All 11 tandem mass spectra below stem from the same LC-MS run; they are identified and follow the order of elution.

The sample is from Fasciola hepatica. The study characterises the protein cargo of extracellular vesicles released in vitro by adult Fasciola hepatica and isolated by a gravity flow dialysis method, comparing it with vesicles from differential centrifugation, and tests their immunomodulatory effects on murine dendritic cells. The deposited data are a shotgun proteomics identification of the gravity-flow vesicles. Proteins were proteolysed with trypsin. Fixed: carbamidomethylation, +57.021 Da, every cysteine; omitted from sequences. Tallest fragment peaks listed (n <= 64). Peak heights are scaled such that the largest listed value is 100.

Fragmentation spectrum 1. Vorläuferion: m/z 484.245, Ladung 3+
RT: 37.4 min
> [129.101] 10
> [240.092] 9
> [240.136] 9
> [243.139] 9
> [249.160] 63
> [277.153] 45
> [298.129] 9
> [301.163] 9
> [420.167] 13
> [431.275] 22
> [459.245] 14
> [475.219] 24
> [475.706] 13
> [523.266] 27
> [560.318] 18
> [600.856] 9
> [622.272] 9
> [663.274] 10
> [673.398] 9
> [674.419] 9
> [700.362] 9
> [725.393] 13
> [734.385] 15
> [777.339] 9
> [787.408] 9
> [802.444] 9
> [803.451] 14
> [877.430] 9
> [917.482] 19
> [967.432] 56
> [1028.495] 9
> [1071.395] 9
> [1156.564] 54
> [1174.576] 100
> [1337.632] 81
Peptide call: LYEQDELEQKR
Assignment confidence: 99%
Modified residues: none
Peak identities: y(9) at 1174.576 | y(10) at 1337.632 | a(2) at 249.160 | y(9)-H2O at 1156.564 | b(2) at 277.153 | y(8)^2+ at 523.266 | y(3) at 431.275 | y(7) at 917.482 | y(4) at 560.318 | y(7)^2+ at 459.245 | y(6) at 802.444 | y(5) at 673.398 | y(8)-NH3 at 1028.495

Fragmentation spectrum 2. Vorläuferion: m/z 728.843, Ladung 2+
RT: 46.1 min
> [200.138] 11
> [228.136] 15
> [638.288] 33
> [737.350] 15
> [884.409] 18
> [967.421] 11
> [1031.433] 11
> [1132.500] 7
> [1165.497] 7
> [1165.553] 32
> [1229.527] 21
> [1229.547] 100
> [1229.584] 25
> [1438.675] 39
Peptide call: QVPTM[+15.9949]FVSSSSDR
Assignment confidence: 90%
Modified residues: oxidation on M5
Peak identities: y(11) at 1229.547 | y(11)-CH4SO at 1165.553 | y(8) at 884.409 | b(2) at 228.136 | y(7) at 737.350 | a(2) at 200.138 | y(9) at 1031.433 | y(10) at 1132.500

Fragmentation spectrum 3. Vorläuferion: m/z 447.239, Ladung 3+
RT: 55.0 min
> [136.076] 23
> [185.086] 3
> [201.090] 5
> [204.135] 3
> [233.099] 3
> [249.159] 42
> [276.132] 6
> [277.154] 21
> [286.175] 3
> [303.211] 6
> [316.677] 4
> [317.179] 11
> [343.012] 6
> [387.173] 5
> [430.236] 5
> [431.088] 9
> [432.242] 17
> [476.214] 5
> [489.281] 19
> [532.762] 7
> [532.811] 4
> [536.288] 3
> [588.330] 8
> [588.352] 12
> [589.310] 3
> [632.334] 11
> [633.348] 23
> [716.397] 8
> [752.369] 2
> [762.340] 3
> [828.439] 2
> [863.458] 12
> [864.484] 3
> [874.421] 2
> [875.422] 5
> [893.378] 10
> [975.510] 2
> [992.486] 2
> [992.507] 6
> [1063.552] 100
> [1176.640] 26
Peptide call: YLAEFQVGEKR
Assignment confidence: 99%
Modified residues: none
Peak identities: y(9) at 1063.552 | a(2) at 249.159 | y(10) at 1176.640 | immonium Y at 136.076 | b(2) at 277.154 | y(4) at 489.281 | y(7)^2+ at 432.242 | y(5) at 588.352 | y(7) at 863.458 | y(6) at 716.397 | internal FQ at 276.132 | y(8) at 992.507 | y(2) at 303.211 | internal AEFQ at 476.214 | b(6) at 752.369

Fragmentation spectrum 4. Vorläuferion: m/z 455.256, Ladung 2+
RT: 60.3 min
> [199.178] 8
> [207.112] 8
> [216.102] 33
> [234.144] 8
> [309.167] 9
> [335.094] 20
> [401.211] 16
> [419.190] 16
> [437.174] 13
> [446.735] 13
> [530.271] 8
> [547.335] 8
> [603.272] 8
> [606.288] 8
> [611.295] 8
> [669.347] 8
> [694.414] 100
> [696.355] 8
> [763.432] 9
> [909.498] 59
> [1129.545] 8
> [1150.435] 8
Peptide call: SQFSLISK
Assignment confidence: 90%
Modified residues: none
Peak identities: y(6) at 694.414 | precursor at 909.498 | b(2) at 216.102 | precursor-NH3^2+ at 446.735 | y(2) at 234.144 | y(5) at 547.335

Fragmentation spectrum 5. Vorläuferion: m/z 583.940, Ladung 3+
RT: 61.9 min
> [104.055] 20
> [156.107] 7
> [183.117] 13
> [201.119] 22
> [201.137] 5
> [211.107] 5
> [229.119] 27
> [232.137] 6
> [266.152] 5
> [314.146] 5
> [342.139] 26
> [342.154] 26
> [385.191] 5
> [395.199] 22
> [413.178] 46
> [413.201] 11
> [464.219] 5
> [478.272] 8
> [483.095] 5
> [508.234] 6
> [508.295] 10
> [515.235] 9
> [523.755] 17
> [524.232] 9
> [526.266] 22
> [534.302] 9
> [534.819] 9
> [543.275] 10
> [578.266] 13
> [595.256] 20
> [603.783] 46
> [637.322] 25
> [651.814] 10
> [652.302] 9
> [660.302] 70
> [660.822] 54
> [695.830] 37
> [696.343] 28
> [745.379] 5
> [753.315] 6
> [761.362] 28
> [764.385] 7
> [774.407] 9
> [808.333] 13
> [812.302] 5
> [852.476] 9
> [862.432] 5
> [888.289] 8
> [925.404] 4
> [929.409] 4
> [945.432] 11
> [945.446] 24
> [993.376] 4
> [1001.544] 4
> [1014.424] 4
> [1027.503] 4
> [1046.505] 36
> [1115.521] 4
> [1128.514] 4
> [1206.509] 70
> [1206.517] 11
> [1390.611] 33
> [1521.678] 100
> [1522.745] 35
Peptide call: EVMALCTGNHELYGR
Assignment confidence: 99%
Modified residues: only the fixed ones
Peak identities: y(13) at 1521.678 | y(11)^2+ at 660.302 | b(4)-H2O at 413.178 | y(12)^2+ at 695.830 | y(9) at 1046.505 | y(13)^2+ at 761.362 | b(2) at 229.119 | b(3)-H2O at 342.154 | y(5) at 637.322 | y(8) at 945.446 | b(5)-H2O at 526.266 | a(2) at 201.119 | y(3) at 395.199 | y(10)-NH3^2+ at 595.256 | immonium M at 104.055 | y(9)^2+ at 523.755 | precursor-NH3^3+ at 578.266 | y(10) at 1206.517 | y(4) at 508.295 | y(9)-NH3^2+ at 515.235 | y(2) at 232.137 | b(2)-H2O at 211.107 | y(8)-H2O^2+ at 464.219

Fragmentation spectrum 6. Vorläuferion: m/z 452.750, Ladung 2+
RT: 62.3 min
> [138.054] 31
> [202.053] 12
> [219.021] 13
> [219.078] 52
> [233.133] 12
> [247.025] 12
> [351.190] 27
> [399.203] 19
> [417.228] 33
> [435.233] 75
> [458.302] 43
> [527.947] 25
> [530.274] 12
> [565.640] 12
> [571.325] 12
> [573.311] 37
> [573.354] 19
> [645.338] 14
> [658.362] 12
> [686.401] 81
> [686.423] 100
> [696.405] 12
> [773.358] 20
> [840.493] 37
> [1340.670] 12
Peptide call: AM[+15.9949]IDGLLR
Assignment confidence: 90%
Modified residues: oxidation on M2
Peak identities: y(6) at 686.423 | b(2) at 219.078 | y(4) at 458.302 | y(7)^2+ at 417.228

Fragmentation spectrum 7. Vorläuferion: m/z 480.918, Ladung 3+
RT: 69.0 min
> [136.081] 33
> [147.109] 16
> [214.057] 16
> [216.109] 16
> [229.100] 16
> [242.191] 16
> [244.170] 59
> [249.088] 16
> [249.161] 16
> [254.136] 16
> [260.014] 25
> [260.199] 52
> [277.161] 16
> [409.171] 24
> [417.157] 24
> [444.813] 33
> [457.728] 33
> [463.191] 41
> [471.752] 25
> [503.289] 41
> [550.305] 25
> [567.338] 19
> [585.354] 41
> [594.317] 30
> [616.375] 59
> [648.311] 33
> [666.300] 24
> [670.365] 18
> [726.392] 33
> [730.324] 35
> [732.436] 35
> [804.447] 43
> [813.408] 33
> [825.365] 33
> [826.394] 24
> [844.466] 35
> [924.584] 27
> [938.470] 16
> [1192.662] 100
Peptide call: TM[+15.9949]YGKDLINELK
Assignment confidence: 90%
Modified residues: oxidation on M2
Peak identities: y(10) at 1192.662 | y(5) at 616.375 | y(2) at 260.199 | y(4) at 503.289 | y(7) at 844.466 | b(7) at 825.365 | b(2) at 249.088 | b(8) at 938.470

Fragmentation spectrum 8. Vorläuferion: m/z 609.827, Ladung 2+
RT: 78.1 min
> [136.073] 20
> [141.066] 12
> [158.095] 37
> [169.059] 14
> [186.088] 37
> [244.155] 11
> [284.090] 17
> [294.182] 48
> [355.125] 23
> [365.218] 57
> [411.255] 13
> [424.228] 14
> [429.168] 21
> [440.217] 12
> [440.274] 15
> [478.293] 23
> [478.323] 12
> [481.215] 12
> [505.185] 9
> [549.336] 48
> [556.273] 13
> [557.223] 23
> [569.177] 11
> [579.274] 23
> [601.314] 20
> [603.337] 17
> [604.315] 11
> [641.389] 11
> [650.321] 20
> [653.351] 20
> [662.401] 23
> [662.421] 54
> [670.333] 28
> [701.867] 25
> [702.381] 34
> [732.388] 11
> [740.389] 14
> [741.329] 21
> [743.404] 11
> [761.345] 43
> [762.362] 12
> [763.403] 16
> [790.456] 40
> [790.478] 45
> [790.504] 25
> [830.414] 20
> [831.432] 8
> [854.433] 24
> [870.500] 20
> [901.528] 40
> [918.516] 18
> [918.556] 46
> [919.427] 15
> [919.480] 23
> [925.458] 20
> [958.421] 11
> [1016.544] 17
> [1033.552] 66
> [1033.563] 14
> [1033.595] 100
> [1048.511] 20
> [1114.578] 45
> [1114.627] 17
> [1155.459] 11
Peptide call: NADQQLALAFK
Assignment confidence: 99%
Modified residues: none
Peak identities: y(3) at 365.218 | y(6) at 662.421 | y(5) at 549.336 | y(2) at 294.182 | y(8) at 918.556 | y(7) at 790.478 | y(8)-NH3 at 901.528 | a(2) at 158.095 | b(2) at 186.088 | b(8) at 854.433 | b(5) at 557.223 | b(4) at 429.168 | precursor-NH3^2+ at 601.314 | b(9) at 925.458 | b(3)-NH3 at 284.090 | y(9)-NH3 at 1016.544 | b(2)-NH3 at 169.059 | y(9) at 1033.563

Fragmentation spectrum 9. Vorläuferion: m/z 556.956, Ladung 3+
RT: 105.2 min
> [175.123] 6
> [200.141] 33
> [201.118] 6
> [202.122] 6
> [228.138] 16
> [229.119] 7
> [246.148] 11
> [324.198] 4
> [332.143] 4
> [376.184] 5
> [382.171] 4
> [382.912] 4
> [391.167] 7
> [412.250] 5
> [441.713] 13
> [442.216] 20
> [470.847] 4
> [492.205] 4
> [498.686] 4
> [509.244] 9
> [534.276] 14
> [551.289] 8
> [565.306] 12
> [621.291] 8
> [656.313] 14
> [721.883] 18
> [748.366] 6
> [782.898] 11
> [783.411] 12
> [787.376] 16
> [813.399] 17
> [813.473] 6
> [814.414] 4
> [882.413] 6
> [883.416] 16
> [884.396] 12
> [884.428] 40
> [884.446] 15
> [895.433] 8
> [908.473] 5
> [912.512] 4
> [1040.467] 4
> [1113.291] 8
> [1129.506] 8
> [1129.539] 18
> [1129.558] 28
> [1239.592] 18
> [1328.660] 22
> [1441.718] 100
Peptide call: NILAQPHFVDMLDR
Assignment confidence: 99%
Modified residues: none
Peak identities: y(12) at 1441.718 | a(2) at 200.141 | y(11) at 1328.660 | y(10)-H2O at 1239.592 | y(9) at 1129.539 | b(2) at 228.138 | y(4) at 534.276 | y(11)-NH3^2+ at 656.313 | precursor-NH3^3+ at 551.289 | y(7) at 895.433 | internal LD at 229.119 | y(3)^2+ at 202.122 | y(6) at 748.366 | b(4) at 412.250

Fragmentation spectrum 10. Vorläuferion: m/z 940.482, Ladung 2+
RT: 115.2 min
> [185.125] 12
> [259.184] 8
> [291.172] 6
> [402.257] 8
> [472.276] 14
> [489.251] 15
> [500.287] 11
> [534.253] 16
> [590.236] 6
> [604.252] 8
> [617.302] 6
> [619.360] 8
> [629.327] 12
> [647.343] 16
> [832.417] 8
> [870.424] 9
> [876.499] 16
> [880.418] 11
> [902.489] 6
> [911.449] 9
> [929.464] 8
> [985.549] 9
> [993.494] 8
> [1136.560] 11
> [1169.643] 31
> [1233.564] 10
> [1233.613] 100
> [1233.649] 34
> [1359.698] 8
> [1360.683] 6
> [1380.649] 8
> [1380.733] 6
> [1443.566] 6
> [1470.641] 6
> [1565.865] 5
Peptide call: ALSDLFPSM[+15.9949]LNQLESAK
Assignment confidence: 90%
Modified residues: oxidation on M9
Peak identities: y(11) at 1233.613 | b(6) at 647.343 | b(6)-H2O at 629.327 | b(2) at 185.125 | y(10) at 1136.560 | y(11)^2+ at 617.302 | y(8) at 902.489

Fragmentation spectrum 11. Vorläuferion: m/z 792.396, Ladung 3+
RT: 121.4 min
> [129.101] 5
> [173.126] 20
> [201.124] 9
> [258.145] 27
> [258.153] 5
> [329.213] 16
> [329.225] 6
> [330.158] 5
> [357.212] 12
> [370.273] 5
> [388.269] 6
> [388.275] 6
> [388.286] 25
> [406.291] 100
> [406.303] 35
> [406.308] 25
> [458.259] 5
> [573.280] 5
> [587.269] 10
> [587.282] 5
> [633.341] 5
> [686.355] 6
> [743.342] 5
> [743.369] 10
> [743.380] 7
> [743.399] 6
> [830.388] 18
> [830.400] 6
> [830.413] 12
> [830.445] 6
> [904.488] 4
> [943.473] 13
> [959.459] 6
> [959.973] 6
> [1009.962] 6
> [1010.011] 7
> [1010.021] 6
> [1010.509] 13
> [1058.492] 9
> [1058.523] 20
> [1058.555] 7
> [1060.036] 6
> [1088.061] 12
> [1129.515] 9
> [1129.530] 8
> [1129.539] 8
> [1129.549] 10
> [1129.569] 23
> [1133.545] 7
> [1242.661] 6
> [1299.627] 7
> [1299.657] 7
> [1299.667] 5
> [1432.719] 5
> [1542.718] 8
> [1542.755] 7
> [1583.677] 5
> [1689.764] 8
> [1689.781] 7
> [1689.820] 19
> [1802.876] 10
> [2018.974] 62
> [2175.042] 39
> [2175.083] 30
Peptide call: SLGVTDLFDQGLADLSGVTDSHK
Assignment confidence: 99%
Modified residues: none
Peak identities: y(19) at 2018.974 | y(21) at 2175.042 | b(3) at 258.145 | y(10) at 1058.523 | a(2) at 173.126 | b(17) at 1689.820 | y(9) at 943.473 | b(4) at 357.212 | y(17) at 1802.876 | y(11) at 1129.549 | y(7) at 743.369 | b(2) at 201.124 | b(11) at 1133.545 | y(13) at 1299.657 | y(15) at 1542.755 | y(8) at 830.400 | y(18)^2+ at 959.459 | y(6) at 686.355 | y(5) at 587.282 | b(14) at 1432.719 | b(6) at 573.280 | y(1)-H2O at 129.101 | b(5) at 458.259